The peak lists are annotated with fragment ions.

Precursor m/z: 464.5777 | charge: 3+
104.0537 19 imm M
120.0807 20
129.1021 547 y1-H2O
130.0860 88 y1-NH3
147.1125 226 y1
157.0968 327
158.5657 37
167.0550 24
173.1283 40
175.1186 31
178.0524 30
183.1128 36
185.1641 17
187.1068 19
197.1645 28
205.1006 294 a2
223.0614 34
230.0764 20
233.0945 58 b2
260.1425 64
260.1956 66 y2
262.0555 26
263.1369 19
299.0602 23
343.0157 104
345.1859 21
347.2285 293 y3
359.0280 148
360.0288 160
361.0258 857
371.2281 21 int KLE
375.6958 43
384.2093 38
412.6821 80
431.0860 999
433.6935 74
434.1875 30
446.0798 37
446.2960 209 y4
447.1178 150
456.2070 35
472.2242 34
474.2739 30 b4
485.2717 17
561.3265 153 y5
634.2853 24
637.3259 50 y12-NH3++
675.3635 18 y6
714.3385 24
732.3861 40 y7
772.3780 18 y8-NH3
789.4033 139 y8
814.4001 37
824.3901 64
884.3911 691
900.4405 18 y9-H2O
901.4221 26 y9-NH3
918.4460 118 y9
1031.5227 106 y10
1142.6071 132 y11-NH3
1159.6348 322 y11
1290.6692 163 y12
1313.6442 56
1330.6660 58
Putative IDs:
- TMKLEGGNDVSLK [99%]
PTMs: none
Calculated monoisotopic mass: 1390.7126 Da
Mass error: -1.0 ppm
Backbone bonds with an ion: 12 of 12
From protein: Pyruvate kinase I (pykF, P0AD62)
Taxon: Escherichia coli
Precursor neutral mass: 1390.711 Da
Order taken from the database: none

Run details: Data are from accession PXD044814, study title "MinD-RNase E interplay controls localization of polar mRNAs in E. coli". The biological material was derived from Escherichia coli. Protease for the digest: trypsin. Spectrometer: Q Exactive Plus. The software merged each recognised isotope cluster into one peak at charge 1.